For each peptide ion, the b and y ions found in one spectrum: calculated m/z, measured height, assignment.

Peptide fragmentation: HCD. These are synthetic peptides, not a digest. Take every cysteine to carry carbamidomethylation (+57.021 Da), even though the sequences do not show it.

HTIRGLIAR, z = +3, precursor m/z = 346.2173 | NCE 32
m/z 175.1190 intensité 40 "y1"
m/z 239.1139 intensité 8 "b2"
m/z 246.1561 intensité 14 "y2"
m/z 254.6532 intensité 2 "b4 2+"
m/z 339.7059 intensité 5 "b6 2+"
m/z 343.2270 intensité 7 "y6 2+"
m/z 359.2401 intensité 19 "y3"
m/z 396.2480 intensité 3 "b7 2+"
m/z 399.7690 intensité 32 "y7 2+"
m/z 450.2929 intensité 100 "y8 2+"
m/z 472.3242 intensité 4 "y4"
m/z 529.3456 intensité 33 "y5"
m/z 678.4045 intensité 3 "b6"

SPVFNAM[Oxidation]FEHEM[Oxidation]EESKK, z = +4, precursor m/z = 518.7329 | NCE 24
m/z 147.1128 intensité 8 "y1"
m/z 181.6235 intensité 3 "y3 2+"
m/z 185.0921 intensité 31 "b2"
m/z 284.1605 intensité 17 "b3"
m/z 362.2398 intensité 4 "y3"
m/z 388.1730 intensité 3 "y9 3+"
m/z 431.2289 intensité 9 "b4"
m/z 437.1958 intensité 5 "y10 3+"
m/z 486.2076 intensité 15 "y11 3+"
m/z 491.2824 intensité 4 "y4"
m/z 509.8867 intensité 40 "y12 3+"
m/z 517.2346 intensité 7 "y8 2+"
m/z 545.2719 intensité 25 "b5"
m/z 547.9009 intensité 6 "y13 3+"
m/z 581.7559 intensité 17 "y9 2+"
m/z 596.9238 intensité 53 "y14 3+"
m/z 616.3090 intensité 31 "b6"
m/z 620.3250 intensité 7 "y5"
m/z 629.9466 intensité 49 "y15 3+"
m/z 655.2901 intensité 100 "y10 2+"
m/z 662.2975 intensité 17 "y16 3+"
m/z 728.8078 intensité 37 "y11 2+"
m/z 763.3444 intensité 5 "b7"
m/z 764.3264 intensité 22 "y12 2+"
m/z 821.3478 intensité 29 "y13 2+"
m/z 894.8820 intensité 9 "y14 2+"

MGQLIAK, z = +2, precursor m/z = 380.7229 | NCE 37
m/z 147.1128 intensité 60 "y1"
m/z 189.0692 intensité 14 "b2"
m/z 218.1499 intensité 100 "y2"
m/z 317.1278 intensité 26 "b3"
m/z 331.2340 intensité 44 "y3"
m/z 430.2119 intensité 4 "b4"
m/z 444.3181 intensité 20 "y4"
m/z 572.3766 intensité 2 "y5"
m/z 629.3981 intensité 32 "y6"

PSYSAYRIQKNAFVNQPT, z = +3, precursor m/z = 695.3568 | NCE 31
m/z 120.0655 intensité 7 "y1"
m/z 185.0921 intensité 15 "b2"
m/z 217.1183 intensité 100 "y2"
m/z 345.1768 intensité 3 "y3"
m/z 348.1554 intensité 3 "b3"
m/z 435.1874 intensité 2 "b4"
m/z 459.2198 intensité 1 "y4"
m/z 533.7695 intensité 1 "b9 2+"
m/z 654.8384 intensité 2 "b11 2+"
m/z 669.2878 intensité 1 "b6"
m/z 690.3569 intensité 9 "b12 2+"
m/z 763.8912 intensité 8 "b13 2+"
m/z 776.3937 intensité 1 "y7"
m/z 813.4254 intensité 9 "b14 2+"
m/z 825.3890 intensité 4 "b7"
m/z 868.9576 intensité 2 "y15 2+"
m/z 870.4468 intensité 8 "b15 2+"
m/z 934.4761 intensité 15 "b16 2+"
m/z 938.4730 intensité 4 "b8"
m/z 950.4892 intensité 3 "y16 2+"
m/z 994.0052 intensité 3 "y17 2+"
m/z 1066.5316 intensité 7 "b9"
m/z 1194.6266 intensité 2 "b10"

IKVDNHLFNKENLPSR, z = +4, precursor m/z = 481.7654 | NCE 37
m/z 175.1190 intensité 21 "y1"
m/z 180.1055 intensité 5 "y3 2+"
m/z 236.6475 intensité 1 "y4 2+"
m/z 242.1863 intensité 4 "b2"
m/z 262.1510 intensité 9 "y2"
m/z 323.1835 intensité 1 "b8 3+"
m/z 341.2547 intensité 2 "b3"
m/z 354.1954 intensité 4 "b6 2+"
m/z 359.2037 intensité 100 "y3"
m/z 422.2378 intensité 8 "y7 2+"
m/z 452.2457 intensité 3 "y11 3+"
m/z 456.2816 intensité 2 "b4"
m/z 472.2878 intensité 23 "y4"
m/z 479.2592 intensité 8 "y8 2+"
m/z 490.2600 intensité 2 "y12 3+"
m/z 528.6024 intensité 2 "y13 3+"
m/z 552.7935 intensité 8 "y9 2+"
m/z 561.6251 intensité 3 "y14 3+"
m/z 570.3246 intensité 2 "b5"
m/z 586.3307 intensité 67 "y5"
m/z 604.3235 intensité 4 "y15 3+"
m/z 609.3355 intensité 6 "y10 2+"
m/z 669.8619 intensité 3 "b11 2+"
m/z 677.8649 intensité 6 "y11 2+"
m/z 707.3835 intensité 10 "b6"
m/z 715.3734 intensité 41 "y6"
m/z 726.8834 intensité 2 "b12 2+"
m/z 734.8864 intensité 3 "y12 2+"
m/z 792.3999 intensité 6 "y13 2+"
m/z 841.9341 intensité 3 "y14 2+"
m/z 843.4683 intensité 13 "y7"
m/z 957.5112 intensité 11 "y8"
m/z 1104.5796 intensité 13 "y9"
m/z 1217.6637 intensité 4 "y10"

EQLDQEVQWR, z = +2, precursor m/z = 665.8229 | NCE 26
m/z 175.1190 intensité 29 "y1"
m/z 258.1085 intensité 81 "b2"
m/z 361.1983 intensité 69 "y2"
m/z 371.1925 intensité 12 "b3"
m/z 423.2169 intensité 7 "y6 2+"
m/z 480.7303 intensité 5 "y7 2+"
m/z 486.2195 intensité 10 "b4"
m/z 489.2568 intensité 100 "y3"
m/z 537.2723 intensité 16 "y8 2+"
m/z 588.3253 intensité 69 "y4"
m/z 601.3016 intensité 4 "y9 2+"
m/z 614.2780 intensité 3 "b5"
m/z 717.3679 intensité 65 "y5"
m/z 743.3206 intensité 5 "b6"
m/z 842.3890 intensité 4 "b7"
m/z 845.4265 intensité 53 "y6"
m/z 960.4534 intensité 87 "y7"
m/z 970.4476 intensité 3 "b8"
m/z 1073.5375 intensité 79 "y8"
m/z 1156.5270 intensité 1 "b9"

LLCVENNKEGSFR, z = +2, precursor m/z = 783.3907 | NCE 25
m/z 387.2061 intensité 25 "b3"
m/z 466.2408 intensité 12 "y4"
m/z 670.3066 intensité 100 "y11 2+"
m/z 726.8486 intensité 25 "y12 2+"
m/z 951.4643 intensité 25 "y8"
m/z 1080.5068 intensité 25 "y9"
m/z 1179.5753 intensité 25 "y10"
m/z 1339.6060 intensité 12 "y11"

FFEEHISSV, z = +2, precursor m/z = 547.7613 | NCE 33
m/z 118.0863 intensité 61 "y1"
m/z 205.1183 intensité 91 "y2"
m/z 292.1503 intensité 13 "y3"
m/z 295.1441 intensité 59 "b2"
m/z 345.6477 intensité 7 "b5 2+"
m/z 402.1898 intensité 4 "b6 2+"
m/z 405.2344 intensité 6 "y4"
m/z 445.7058 intensité 4 "b7 2+"
m/z 474.2271 intensité 4 "y8 2+"
m/z 542.2933 intensité 54 "y5"
m/z 553.2293 intensité 9 "b4"
m/z 671.3359 intensité 29 "y6"
m/z 690.2882 intensité 78 "b5"
m/z 800.3785 intensité 100 "y7"
m/z 803.3723 intensité 35 "b6"
m/z 890.4043 intensité 20 "b7"
m/z 947.4469 intensité 73 "y8"
m/z 977.4363 intensité 8 "b8"

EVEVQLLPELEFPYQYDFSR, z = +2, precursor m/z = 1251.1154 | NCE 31
m/z 175.1190 intensité 5 "y1"
m/z 229.1183 intensité 37 "b2"
m/z 262.1510 intensité 5 "y2"
m/z 358.1609 intensité 60 "b3"
m/z 409.2194 intensité 36 "y3"
m/z 457.2293 intensité 28 "b4"
m/z 524.2463 intensité 11 "y4"
m/z 585.2878 intensité 40 "b5"
m/z 687.3097 intensité 17 "y5"
m/z 698.3719 intensité 100 "b6"
m/z 811.4560 intensité 39 "b7"
m/z 815.3682 intensité 10 "y6"
m/z 845.8910 intensité 7 "y13 2+"
m/z 902.4330 intensité 2 "y14 2+"
m/z 978.4316 intensité 4 "y7"
m/z 1075.4844 intensité 69 "y8"
m/z 1222.5527 intensité 41 "y9"
m/z 1351.5953 intensité 16 "y10"
m/z 1464.6794 intensité 7 "y11"
m/z 1690.7748 intensité 78 "y13"
m/z 1803.8589 intensité 6 "y14"
m/z 1916.9429 intensité 1 "y15"

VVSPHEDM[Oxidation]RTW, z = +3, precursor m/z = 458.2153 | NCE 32
m/z 199.1441 intensité 13 "b2"
m/z 205.0972 intensité 4 "y1"
m/z 305.1443 intensité 2 "y4 2+"
m/z 306.1448 intensité 4 "y2"
m/z 462.2459 intensité 3 "y3"
m/z 495.7085 intensité 100 "y7 2+"
m/z 544.2349 intensité 55 "y8 2+"
m/z 587.7509 intensité 16 "y9 2+"
m/z 609.2814 intensité 21 "y4"
m/z 637.2852 intensité 8 "y10 2+"
m/z 724.3083 intensité 15 "y5"
m/z 853.3509 intensité 34 "y6"
m/z 990.4098 intensité 14 "y7"
m/z 1087.4625 intensité 3 "y8"

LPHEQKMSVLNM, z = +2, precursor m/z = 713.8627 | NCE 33
m/z 150.0583 intensité 32 "y1"
m/z 211.1441 intensité 20 "b2"
m/z 264.1013 intensité 99 "y2"
m/z 348.2030 intensité 33 "b3"
m/z 432.7234 intensité 4 "b7 2+"
m/z 476.2395 intensité 18 "b8 2+"
m/z 477.2456 intensité 29 "b4"
m/z 525.7737 intensité 31 "b9 2+"
m/z 582.3157 intensité 12 "b10 2+"
m/z 605.3042 intensité 17 "b5"
m/z 608.7943 intensité 100 "y10 2+"
m/z 639.3372 intensité 15 "b11 2+"
m/z 657.3207 intensité 44 "y11 2+"
m/z 733.3992 intensité 14 "b6"
m/z 822.4212 intensité 19 "y7"
m/z 864.4396 intensité 12 "b7"
m/z 950.4798 intensité 13 "y8"
m/z 951.4717 intensité 20 "b8"
m/z 1050.5400 intensité 36 "b9"
m/z 1079.5223 intensité 12 "y9"
m/z 1163.6241 intensité 27 "b10"
m/z 1216.5813 intensité 25 "y10"